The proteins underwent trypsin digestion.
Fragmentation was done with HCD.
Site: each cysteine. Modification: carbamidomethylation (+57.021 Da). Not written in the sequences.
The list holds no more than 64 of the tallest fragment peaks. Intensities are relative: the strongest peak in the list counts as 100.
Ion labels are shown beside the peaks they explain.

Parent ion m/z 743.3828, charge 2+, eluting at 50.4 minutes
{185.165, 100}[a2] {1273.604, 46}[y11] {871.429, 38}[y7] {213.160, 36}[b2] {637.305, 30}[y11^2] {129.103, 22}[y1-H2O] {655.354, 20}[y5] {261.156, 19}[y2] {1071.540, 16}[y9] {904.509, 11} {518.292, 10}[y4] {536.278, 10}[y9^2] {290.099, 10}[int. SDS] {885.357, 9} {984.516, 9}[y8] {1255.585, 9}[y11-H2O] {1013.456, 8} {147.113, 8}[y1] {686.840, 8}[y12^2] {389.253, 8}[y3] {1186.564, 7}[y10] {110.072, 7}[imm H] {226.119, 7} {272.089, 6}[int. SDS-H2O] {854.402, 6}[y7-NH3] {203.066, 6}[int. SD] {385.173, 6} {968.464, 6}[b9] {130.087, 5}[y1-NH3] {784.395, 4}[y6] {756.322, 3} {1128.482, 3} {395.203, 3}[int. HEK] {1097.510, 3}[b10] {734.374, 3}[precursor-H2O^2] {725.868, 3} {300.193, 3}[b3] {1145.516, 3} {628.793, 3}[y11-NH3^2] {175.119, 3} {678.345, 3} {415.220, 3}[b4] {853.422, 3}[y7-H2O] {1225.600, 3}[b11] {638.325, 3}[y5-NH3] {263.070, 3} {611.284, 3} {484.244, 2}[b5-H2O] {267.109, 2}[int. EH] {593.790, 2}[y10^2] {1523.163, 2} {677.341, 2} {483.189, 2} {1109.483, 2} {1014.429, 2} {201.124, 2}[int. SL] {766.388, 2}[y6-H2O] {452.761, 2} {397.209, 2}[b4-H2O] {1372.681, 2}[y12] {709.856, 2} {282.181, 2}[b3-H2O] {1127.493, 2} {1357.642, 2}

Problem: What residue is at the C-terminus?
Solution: K (lysine).

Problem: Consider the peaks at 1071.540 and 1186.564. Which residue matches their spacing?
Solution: The gap is 115.024, which matches aspartate (D), residue mass 115.027.

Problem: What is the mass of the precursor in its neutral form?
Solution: 1484.751 Da. Working: subtract the proton mass 1.00728 from the m/z, then multiply by 2.

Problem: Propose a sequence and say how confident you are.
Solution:
1. LVSDSLSEHEKNK (99%)

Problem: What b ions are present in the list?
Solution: b2, b3, b4, b9, b10 and b11.

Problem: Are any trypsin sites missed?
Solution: 1; cleavage was missed after K11.

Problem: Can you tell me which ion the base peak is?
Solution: Assignment for m/z 185.165: a2, i.e. the first 2 residues (LV), charge 1+, minus CO.

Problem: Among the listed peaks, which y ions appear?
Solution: y1, y2, y3, y4, y5, y6, y7, y8, y9, y10, y11 and y12.